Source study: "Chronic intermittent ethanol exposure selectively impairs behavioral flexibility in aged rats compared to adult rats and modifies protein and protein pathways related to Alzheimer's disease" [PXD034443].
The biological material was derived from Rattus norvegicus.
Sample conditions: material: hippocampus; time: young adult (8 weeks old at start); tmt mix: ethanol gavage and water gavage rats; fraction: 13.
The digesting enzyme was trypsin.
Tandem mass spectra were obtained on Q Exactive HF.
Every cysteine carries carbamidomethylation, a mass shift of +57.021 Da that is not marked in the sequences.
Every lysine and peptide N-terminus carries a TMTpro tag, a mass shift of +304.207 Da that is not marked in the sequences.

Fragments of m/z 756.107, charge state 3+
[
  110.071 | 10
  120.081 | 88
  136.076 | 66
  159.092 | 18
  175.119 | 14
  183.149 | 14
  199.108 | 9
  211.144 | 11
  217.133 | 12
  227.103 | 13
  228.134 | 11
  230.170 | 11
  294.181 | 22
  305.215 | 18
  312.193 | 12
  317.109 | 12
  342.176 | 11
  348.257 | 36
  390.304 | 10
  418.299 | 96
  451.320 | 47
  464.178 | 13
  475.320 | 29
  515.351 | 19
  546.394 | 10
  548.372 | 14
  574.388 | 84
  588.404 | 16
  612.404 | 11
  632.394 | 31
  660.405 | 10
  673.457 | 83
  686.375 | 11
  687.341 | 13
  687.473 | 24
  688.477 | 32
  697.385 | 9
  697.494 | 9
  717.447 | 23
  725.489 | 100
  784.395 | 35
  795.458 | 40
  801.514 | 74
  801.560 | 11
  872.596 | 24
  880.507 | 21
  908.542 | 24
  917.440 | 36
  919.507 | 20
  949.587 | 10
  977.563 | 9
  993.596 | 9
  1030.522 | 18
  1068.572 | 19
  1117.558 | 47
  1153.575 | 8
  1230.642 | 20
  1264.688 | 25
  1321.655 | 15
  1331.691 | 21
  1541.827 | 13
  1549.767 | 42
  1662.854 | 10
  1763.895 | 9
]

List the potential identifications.
1. LPPLPLTLSLCAFLNHR [99%]

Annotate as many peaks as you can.
| m/z | ion |
|---|---|
| 725.489 | b4 |
| 418.299 | b1 |
| 120.081 | imm F |
| 1117.558 | y9 |
| 917.440 | y7 |
| 294.181 | int(PLT-18) |
| 1331.691 | y11 |
| 1230.642 | y10 |
| 515.351 | b2 |
| 305.215 | tag ion |
| 1030.522 | y8 |
| 175.119 | y1 |
| 1541.827 | y13 |
| 312.193 | int(PLT) |
| 612.404 | b3 |
| 686.375 | y5 |
| 110.071 | imm H |
| 390.304 | a1 |
| 697.494 | a4 |

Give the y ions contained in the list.
y1, y5, y7, y8, y9, y10, y11 and y13.